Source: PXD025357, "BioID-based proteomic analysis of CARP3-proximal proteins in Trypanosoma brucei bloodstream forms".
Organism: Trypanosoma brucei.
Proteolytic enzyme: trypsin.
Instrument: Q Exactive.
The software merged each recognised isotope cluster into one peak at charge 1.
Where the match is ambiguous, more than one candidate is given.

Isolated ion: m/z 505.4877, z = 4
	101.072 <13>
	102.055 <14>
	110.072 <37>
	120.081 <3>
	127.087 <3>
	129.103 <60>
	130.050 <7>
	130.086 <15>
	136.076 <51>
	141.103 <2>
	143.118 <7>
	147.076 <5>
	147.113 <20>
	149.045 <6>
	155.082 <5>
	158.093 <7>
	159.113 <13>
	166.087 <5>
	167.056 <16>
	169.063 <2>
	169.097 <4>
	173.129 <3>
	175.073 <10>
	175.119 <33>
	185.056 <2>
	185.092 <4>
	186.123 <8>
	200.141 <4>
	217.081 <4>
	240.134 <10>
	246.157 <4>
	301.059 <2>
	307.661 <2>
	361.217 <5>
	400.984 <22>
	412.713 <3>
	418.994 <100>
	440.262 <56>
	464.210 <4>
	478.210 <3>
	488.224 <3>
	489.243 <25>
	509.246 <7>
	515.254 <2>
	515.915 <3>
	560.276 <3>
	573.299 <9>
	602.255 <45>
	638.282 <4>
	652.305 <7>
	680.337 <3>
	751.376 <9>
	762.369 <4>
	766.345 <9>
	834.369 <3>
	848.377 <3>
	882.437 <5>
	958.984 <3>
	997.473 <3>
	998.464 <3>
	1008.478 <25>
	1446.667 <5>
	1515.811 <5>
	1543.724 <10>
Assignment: VSSSDPSAGPHDGGAGAAHSVR [fairly confident, 90%]
Elemental formula: C81H127N29O32 | Theoretical neutral mass: 2017.9202 Da | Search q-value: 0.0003 | From protein: Uncharacterized protein (Tb05.1P6.770, Q57ZP7) | Location: 129-150 | Organism: Trypanosoma brucei
Peak labels:
- immonium H, 110.072
- y1, 175.119
- a2, 159.113
- y17, 1543.724
- y8-NH3, 751.376
- y1-NH3, 158.093
- y16, 1446.667
- y10, 882.437
- y3, 361.217
- b2-H2O, 169.097
- y11, 997.473
- y15^2+, 680.337
- y17^3+, 515.254